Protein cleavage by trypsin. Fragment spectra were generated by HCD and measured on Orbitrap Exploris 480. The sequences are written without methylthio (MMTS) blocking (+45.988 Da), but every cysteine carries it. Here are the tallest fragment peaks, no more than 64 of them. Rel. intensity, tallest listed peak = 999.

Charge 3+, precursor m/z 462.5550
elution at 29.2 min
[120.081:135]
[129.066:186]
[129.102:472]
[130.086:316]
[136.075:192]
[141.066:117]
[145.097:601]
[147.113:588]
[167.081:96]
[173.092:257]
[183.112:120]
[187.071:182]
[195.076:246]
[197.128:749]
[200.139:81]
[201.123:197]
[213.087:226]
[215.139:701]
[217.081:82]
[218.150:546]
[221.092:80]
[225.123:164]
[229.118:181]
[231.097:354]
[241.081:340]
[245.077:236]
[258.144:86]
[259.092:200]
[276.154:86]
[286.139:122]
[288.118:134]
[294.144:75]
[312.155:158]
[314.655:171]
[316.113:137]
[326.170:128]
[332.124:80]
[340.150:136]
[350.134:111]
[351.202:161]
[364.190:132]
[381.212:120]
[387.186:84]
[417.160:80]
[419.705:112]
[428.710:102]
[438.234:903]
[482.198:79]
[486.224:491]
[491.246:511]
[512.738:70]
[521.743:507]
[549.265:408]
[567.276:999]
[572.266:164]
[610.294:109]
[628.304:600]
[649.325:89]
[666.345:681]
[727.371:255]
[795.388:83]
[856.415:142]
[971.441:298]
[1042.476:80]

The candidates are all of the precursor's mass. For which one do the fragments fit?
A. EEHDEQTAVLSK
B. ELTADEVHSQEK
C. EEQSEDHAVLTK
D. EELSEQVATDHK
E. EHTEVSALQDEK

B, which is ELTADEVHSQEK. For the b and y ions, the match counts are 2 for A, 14 for B, 2 for C, 2 for D and 2 for E.

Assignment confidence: 99%
Fragment assignments: 147.113 (y1); 276.154 (y2); 491.246 (y4); 628.304 (y5); 314.655 (y5^2); 727.371 (y6); 364.190 (y6^2); 856.415 (y7); 428.710 (y7^2); 971.441 (y8); 486.224 (y8^2); 1042.476 (y9); 521.743 (y9^2); 572.266 (y10^2); 129.102 (y1-H2O); 130.086 (y1-NH3); 258.144 (y2-H2O); 387.186 (y3-NH3); 610.294 (y5-H2O); 419.705 (y7-H2O^2); 512.738 (y9-H2O^2); 225.123 (b2-H2O); 326.170 (b3-H2O); 215.139 (a2); 288.118 (int TAD); 316.113 (int ADE); 417.160 (int TADE); 482.198 (int HSQE)